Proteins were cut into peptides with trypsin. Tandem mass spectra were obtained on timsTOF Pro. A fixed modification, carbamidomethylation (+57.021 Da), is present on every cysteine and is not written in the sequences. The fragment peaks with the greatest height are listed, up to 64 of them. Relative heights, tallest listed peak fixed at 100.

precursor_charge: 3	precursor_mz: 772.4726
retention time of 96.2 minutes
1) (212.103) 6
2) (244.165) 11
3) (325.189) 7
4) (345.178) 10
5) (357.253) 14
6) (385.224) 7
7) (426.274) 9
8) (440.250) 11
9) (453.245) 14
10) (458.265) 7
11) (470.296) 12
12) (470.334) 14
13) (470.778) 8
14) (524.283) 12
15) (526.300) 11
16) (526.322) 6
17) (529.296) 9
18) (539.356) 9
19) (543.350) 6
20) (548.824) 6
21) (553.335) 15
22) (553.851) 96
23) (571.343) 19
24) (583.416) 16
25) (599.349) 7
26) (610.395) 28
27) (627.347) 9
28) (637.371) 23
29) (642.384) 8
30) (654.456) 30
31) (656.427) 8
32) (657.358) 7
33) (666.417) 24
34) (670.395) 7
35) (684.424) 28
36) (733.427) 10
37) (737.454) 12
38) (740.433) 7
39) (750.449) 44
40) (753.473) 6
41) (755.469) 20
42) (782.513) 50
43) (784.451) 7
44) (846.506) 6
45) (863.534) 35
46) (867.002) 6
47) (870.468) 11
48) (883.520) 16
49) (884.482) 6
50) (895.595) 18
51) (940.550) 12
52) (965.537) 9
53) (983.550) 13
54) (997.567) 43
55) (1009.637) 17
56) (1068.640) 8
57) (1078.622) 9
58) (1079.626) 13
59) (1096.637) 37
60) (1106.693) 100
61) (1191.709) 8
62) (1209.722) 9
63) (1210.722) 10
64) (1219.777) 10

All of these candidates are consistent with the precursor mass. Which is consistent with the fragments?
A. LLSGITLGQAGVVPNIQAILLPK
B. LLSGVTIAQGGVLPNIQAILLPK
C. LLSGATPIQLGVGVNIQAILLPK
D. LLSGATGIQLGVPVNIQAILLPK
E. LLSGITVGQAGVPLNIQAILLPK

LLSGVTIAQGGVLPNIQAILLPK, labeled B. The b and y ions that match come to 13 for A, 21 for B, 8 for C, 8 for D and 14 for E.

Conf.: 99%
Identified fragments: y2 at 244.165, y3 at 357.253, y4 at 470.334, y5 at 583.416, y6 at 654.456, y7 at 782.513, y8 at 895.595, y9 at 1009.637, y10 at 1106.693, y10++ at 553.851, y11 at 1219.777, y11++ at 610.395, b5 at 470.296, b6 at 571.343, b7 at 684.424, b8 at 755.469, b9 at 883.520, b10 at 940.550, b11 at 997.567, b12 at 1096.637, b13 at 1209.722, b6-H2O at 553.335, b7-H2O at 666.417, b8-H2O at 737.454, b12-H2O at 1078.622, b13-H2O at 1191.709, a6 at 543.350, a12 at 1068.640, internal PN at 212.103, internal LPN at 325.189, internal SGVT at 345.178, internal IQAI at 426.274, internal PNIQ at 453.245, internal PNIQA at 524.283, internal PNIQAI at 637.371, b13 13C at 1210.722